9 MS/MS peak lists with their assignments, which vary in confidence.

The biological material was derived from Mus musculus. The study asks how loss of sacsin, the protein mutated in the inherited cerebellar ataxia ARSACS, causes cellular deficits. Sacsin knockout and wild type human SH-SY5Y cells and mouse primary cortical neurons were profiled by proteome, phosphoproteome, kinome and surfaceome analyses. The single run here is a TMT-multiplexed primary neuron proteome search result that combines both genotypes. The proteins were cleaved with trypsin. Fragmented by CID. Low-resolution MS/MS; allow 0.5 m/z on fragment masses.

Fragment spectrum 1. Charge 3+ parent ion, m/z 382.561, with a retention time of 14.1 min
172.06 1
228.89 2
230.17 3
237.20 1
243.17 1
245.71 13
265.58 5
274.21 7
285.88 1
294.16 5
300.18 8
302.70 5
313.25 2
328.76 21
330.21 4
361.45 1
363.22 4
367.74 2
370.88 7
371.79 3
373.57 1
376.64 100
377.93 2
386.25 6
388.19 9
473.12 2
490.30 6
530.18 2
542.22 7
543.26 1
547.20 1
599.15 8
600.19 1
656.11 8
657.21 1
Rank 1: [+229.1629]-SAPGGGNK[+229.1629] - 99%
Modified residues: a TMT 6/10/11-plex tag on the N-terminus and a TMT 6/10/11-plex tag on K8 | Molecular formula: C43[13C]8H86N12[15N]2O15 | Intensity explained: 38% | Order taken from the database: S1-A2, P3-G4, N7-K8
Fragment matches: b6++ at 328.76, y2++ at 245.71, b2 at 388.19, b6 at 656.11, b5++ at 300.18, b5 at 599.15, b4 at 542.22, y3++ at 274.21, y2 at 490.30, y4++ at 302.70, b5 M+1 at 600.19, b6 M+1 at 657.21, b4 M+1 at 543.26

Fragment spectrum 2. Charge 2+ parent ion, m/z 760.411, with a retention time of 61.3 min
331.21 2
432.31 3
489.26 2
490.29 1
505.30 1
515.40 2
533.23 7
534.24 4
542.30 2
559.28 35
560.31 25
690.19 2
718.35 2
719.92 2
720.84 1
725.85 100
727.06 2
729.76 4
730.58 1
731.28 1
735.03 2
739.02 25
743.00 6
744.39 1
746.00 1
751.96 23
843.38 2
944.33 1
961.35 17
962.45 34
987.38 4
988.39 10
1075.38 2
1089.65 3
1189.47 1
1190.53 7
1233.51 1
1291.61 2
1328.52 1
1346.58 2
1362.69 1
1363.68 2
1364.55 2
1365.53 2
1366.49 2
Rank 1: [+229.1629]-TTTPESDLGTLR - 90%
Modified residues: a TMT 6/10/11-plex tag on the N-terminus | Molecular formula: C61[13C]4H111N16[15N]O24 | Intensity explained: 18% | Order taken from the database: T1-T2, P4-D7, L8-R12
Fragment matches: y5 at 559.28, b7 at 961.35, b3 at 533.23, y9 at 987.38, b2 at 432.31

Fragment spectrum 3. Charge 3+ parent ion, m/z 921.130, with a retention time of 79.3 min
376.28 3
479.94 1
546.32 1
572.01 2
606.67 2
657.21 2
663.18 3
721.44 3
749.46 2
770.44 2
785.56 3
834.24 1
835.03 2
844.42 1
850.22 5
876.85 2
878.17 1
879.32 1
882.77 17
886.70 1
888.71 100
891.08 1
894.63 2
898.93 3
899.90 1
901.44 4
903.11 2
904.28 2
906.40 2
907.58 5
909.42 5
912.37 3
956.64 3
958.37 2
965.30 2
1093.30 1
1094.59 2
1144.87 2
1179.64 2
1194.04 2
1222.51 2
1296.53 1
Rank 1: [+229.1629]-K[+229.1629]LEEALS[+79.9663]TEGAEDTGNSDK[+229.1629] - 80%; or [+229.1629]-K[+229.1629]LEEALST[+79.9663]EGAEDTGNSDK[+229.1629] - 20%
Localization is not certain.
Fragment matches, assuming the first: precursor-H3PO4+++ at 888.71, b13-H3PO4++ at 907.58, b13++ at 956.64, b11-H3PO4++ at 785.56, b9-H3PO4++ at 721.44, b12++ at 898.93, y1 at 376.28, y5 at 749.46, b7-H3PO4++ at 606.67, b18-H3PO4++ at 1144.87, y10 at 1222.51

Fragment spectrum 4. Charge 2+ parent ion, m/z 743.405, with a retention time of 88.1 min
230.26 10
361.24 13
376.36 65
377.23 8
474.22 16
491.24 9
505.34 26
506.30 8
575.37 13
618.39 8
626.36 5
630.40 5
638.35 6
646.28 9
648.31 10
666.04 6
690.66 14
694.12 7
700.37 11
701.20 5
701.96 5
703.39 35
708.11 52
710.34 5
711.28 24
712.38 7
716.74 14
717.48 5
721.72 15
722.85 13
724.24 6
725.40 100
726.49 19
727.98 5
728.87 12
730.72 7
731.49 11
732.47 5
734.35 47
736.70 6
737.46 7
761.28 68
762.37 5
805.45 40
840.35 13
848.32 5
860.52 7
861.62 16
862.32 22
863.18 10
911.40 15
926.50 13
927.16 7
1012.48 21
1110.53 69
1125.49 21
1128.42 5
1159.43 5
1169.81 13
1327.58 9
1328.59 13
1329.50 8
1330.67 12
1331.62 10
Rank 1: [+229.1629]-MLTADSFDK[+229.1629] - 99%
Modified residues: a TMT 6/10/11-plex tag on the N-terminus and a TMT 6/10/11-plex tag on K9 | Molecular formula: C60[13C]8H110N12[15N]2O20S | Intensity explained: 50% | Order taken from the database: none
Fragment matches: y4 at 725.40, b8 at 1110.53, b5 at 761.28, y1 at 376.36, precursor-H2O++ at 734.35, y7 at 1012.48, y8 at 1125.49, y4 M+1 at 726.49, b2 at 474.22, y6 at 911.40, b3 at 575.37, b1 at 361.24, y5 at 840.35, y2 at 491.24, b4 at 646.28, a4 at 618.39, y1 M+1 at 377.23, y3 at 638.35, b5 M+1 at 762.37, b6 at 848.32

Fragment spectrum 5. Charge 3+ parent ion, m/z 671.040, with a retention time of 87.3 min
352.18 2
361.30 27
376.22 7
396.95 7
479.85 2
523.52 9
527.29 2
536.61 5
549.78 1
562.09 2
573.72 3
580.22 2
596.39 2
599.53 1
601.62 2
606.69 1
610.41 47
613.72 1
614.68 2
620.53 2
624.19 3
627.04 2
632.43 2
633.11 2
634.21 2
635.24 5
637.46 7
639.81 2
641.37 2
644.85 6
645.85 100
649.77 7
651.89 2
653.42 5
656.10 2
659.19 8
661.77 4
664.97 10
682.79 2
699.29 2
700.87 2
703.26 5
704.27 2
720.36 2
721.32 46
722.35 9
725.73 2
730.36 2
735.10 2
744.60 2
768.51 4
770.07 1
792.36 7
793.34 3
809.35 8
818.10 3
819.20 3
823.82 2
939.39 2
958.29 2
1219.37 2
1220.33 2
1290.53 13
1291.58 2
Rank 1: [+229.1629]-GFQEGPLNFAPTFK[+229.1629] - 99%
Modified residues: a TMT 6/10/11-plex tag on the N-terminus and a TMT 6/10/11-plex tag on K14 | Molecular formula: C90[13C]8H145N19[15N]2O24 | Intensity explained: 70% | Order taken from the database: G1-N8, T12-F13
Fragment matches: b10++ at 645.85, b9++ at 610.41, y4 at 721.32, y4++ at 361.30, b10 at 1290.53, precursor-H2O+++ at 664.97, y4 M+1 at 722.35, b13-H2O++ at 809.35, y1 at 376.22, y5 at 792.36, b8++ at 536.61, y4-H2O at 703.26, y3 at 624.19, y5 M+1 at 793.34, y10-H2O++ at 651.89, b10 M+1 at 1291.58, y4-H2O M+1 at 704.27

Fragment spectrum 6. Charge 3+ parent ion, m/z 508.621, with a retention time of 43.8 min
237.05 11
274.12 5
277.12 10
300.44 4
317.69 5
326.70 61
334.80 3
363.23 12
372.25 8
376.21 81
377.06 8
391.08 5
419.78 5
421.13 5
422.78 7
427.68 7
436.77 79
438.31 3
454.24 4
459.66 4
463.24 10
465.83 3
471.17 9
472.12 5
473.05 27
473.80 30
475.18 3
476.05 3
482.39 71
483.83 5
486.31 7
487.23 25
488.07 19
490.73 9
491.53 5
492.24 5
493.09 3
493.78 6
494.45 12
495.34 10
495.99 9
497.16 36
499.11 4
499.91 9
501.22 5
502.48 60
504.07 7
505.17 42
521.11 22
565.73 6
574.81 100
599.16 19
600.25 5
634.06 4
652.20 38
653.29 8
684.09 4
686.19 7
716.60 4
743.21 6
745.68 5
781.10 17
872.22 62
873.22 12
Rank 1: [+229.1629]-AGIQSGEFEK[+229.1629] - 98%
Modified residues: a TMT 6/10/11-plex tag on the N-terminus and a TMT 6/10/11-plex tag on K10 | Molecular formula: C62[13C]8H112N14[15N]2O21 | Intensity explained: 61% | Order taken from the database: A1-I3
Fragment matches: b9++ at 574.81, y1 at 376.21, b7++ at 436.77, b7 at 872.22, y3++ at 326.70, precursor-H2O+++ at 502.48, y2 at 505.17, y3 at 652.20, y2-H2O at 487.23, b4 at 599.16, y4 at 781.10, b7 M+1 at 873.22, b6-H2O++ at 363.23, y6++ at 463.24, b3 at 471.17, y1 M+1 at 377.06, y3 M+1 at 653.29, b5 at 686.19, b6 at 743.21, b4 M+1 at 600.25, y5++ at 419.78

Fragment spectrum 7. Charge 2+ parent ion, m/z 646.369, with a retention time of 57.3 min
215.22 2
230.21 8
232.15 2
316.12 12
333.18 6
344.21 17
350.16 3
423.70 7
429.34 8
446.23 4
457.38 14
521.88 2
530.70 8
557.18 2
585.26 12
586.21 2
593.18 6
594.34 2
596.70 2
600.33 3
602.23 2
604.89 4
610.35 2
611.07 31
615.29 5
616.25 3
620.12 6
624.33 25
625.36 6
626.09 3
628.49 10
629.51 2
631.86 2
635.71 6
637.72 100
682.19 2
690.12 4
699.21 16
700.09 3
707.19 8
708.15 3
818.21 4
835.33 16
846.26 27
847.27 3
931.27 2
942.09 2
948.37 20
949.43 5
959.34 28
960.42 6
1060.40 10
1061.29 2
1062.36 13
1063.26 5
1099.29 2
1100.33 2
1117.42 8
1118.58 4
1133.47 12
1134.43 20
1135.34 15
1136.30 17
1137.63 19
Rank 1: [+229.1629]-NLQNFITGR - 99%
Modified residues: a TMT 6/10/11-plex tag on the N-terminus | Molecular formula: C54[13C]4H95N16[15N]O16 | Intensity explained: 37% | Order taken from the database: none
Fragment matches: b6 at 959.34, b5 at 846.26, y8 at 948.37, b1 at 344.21, b4 at 699.21, y7 at 835.33, b3 at 585.26, a1 at 316.12, b7 at 1060.40, b8 at 1117.42, y6 at 707.19, y5 at 593.18, b6 M+1 at 960.42, y8 M+1 at 949.43, b8 M+1 at 1118.58, y4 at 446.23, y6-NH3 at 690.12, y6 M+1 at 708.15, b5 M+1 at 847.27, b4 M+1 at 700.09, b8-NH3 at 1100.33, b3 M+1 at 586.21, a3 at 557.18, y5 M+1 at 594.34, b7 M+1 at 1061.29, b4-NH3 at 682.19

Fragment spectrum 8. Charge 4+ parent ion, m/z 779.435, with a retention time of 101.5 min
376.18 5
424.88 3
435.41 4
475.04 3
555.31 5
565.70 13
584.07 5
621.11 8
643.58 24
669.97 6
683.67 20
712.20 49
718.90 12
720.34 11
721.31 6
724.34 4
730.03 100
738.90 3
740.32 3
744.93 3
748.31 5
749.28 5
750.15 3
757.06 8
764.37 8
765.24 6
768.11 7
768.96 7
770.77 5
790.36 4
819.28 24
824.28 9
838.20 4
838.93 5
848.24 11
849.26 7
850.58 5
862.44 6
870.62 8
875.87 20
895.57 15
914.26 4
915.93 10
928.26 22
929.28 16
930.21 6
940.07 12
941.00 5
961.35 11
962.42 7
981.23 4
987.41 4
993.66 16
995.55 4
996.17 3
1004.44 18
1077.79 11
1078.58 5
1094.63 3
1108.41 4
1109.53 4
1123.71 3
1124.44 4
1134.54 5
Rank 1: [+229.1629]-DYLVQIFQELTLHK[+229.1629]PTQAVPC[+57.0215]R - 99%
Modified residues: a TMT 6/10/11-plex tag on the N-terminus, a TMT 6/10/11-plex tag on K14 and carbamidomethylation on C21 | Molecular formula: C136[13C]8H230N34[15N]2O38S | Intensity explained: 56% | Order taken from the database: D1-L3, T11-H13, P15-T16, Q17-R22
Fragment matches: y6 at 730.03, y6-H2O at 712.20, y12++ at 819.28, y8 at 928.26, y13++ at 875.87, y15++ at 1004.44, y8 M+1 at 929.28, y14++ at 940.07, y16+++ at 718.90, y16++ at 1077.79, b6 at 961.35, b5 at 848.24, b4 at 720.34, b13++ at 915.93, b3 at 621.11, b6 M+1 at 962.42, b5 M+1 at 849.26, b4 M+1 at 721.31, b7 at 1108.41

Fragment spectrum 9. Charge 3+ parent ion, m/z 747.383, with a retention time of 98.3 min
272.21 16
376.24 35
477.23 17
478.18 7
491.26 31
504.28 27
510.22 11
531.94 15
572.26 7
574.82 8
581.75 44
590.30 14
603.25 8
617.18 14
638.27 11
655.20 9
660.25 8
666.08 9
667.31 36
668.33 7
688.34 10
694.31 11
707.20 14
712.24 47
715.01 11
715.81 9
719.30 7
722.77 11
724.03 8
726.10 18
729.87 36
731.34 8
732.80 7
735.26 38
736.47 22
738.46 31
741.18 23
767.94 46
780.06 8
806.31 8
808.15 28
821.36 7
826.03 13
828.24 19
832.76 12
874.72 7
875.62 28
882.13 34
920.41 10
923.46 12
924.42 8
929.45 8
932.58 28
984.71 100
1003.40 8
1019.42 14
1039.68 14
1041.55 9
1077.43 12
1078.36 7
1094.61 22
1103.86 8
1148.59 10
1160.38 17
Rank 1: [+229.1629]-IDAYEVVEGSNDEVDK[+229.1629] - 90%
Modified residues: a TMT 6/10/11-plex tag on the N-terminus and a TMT 6/10/11-plex tag on K16 | Molecular formula: C91[13C]8H156N20[15N]2O36 | Intensity explained: 16% | Order taken from the database: I1-E5, G9-D12
Fragment matches: y1 at 376.24, y2 at 491.26, b14++ at 875.62, b7 at 1019.42, y3 at 590.30, b13++ at 826.03, b8 at 1148.59, b6 at 920.41, b8++ at 574.82, b5 at 821.36, y3-H2O at 572.26, y4 at 719.30